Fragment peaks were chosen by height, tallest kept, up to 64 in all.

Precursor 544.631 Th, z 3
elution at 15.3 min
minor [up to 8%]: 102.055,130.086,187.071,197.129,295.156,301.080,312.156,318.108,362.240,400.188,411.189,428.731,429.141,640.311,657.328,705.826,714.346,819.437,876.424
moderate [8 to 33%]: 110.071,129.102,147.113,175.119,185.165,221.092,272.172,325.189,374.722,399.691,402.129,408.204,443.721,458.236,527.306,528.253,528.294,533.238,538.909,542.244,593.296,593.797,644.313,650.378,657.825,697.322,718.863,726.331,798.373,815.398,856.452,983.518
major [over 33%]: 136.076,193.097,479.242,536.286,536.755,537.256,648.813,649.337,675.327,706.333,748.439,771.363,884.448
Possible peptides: {"LREEEGGLVLC(+71.04)SKK": "90%"}
Mods: propionamide on C11; Chemical formula: C69H122N20O23S; Calculated monoisotopic mass: 1630.8712 Da; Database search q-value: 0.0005; Taxon: Akkermansia muciniphila; Measured neutral mass: 1630.871 Da; Residues whose order the peaks leave open: L1-G6, S12-K13
What each peak is: 147.113 is y1, 362.240 is y3, 536.286 is y4, 325.189 is y5++, 748.439 is y6, 374.722 is y6++, 714.346 is b6, 771.363 is b7, 884.448 is b8, 983.518 is b9, 129.102 is y1-H2O, 130.086 is y1-NH3, 697.322 is b6-NH3, 856.452 is a8, 102.055 is imm. E

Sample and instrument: The material is from Akkermansia muciniphila ATCC BAA-835. The sample: strain: MucT (ATCC BAA-835); material: cells; medium: basal medium; treatment: vehicle control; time: 12 h. Protease for the digest: trypsin. Data were collected with HCD fragmentation on Orbitrap Exploris 480.